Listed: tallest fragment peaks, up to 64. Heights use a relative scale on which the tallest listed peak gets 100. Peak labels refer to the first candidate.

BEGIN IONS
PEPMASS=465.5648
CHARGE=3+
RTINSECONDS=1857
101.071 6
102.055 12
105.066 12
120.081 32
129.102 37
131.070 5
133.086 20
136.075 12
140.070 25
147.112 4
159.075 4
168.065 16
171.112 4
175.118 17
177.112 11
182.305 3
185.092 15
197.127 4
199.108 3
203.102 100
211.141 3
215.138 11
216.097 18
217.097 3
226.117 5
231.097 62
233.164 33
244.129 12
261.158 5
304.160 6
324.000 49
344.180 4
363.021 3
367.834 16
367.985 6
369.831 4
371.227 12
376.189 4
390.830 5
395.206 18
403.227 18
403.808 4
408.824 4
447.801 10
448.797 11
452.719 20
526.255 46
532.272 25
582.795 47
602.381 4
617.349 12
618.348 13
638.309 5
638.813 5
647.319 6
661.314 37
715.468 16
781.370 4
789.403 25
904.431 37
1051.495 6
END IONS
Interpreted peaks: 102.055 (immonium E), 120.081 (immonium F), 175.118 (y1+), 203.102 (a2+), 231.097 (b2+), 233.164 (internal-LF-CO), 244.129 (internal-DK), 261.158 (internal-LF), 304.160 (y2+), 344.180 (b3+), 395.206 (y6++), 403.227 (y3+), 452.719 (y7++), 526.255 (y8++), 532.272 (y4+), 582.795 (y9++), 638.309 (y10-H2O++), 638.813 (y10-H2O++ 13C), 647.319 (y10++), 661.314 (y5+), 789.403 (y6+), 904.431 (y7+), 1051.495 (y8+)
Candidate: TELFDKEEVER
P(correct): 99%
PTMs: none
Calculated mass: 1393.6725 Da
Explained intensity: 59%
From protein: Eukaryotic initiation factor 4F subunit p130 (TIF4632, P39936)
Protein's organism: Saccharomyces cerevisiae

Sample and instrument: Sample species: Saccharomyces cerevisiae. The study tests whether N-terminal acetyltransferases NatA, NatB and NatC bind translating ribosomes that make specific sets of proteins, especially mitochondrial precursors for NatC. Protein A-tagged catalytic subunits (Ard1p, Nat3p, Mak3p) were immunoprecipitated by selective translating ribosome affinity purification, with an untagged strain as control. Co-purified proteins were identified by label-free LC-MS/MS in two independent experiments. The sample: strain: BY4741; material: cells; genotype: MAK3-protein A tagged; treatment: bait Mak3p (NatC); extract: IgG affinity purification of translating ribosomes (sel-TRAP). Protease for the digest: trypsin. Tandem mass spectra were obtained on Q Exactive by means of HCD fragmentation.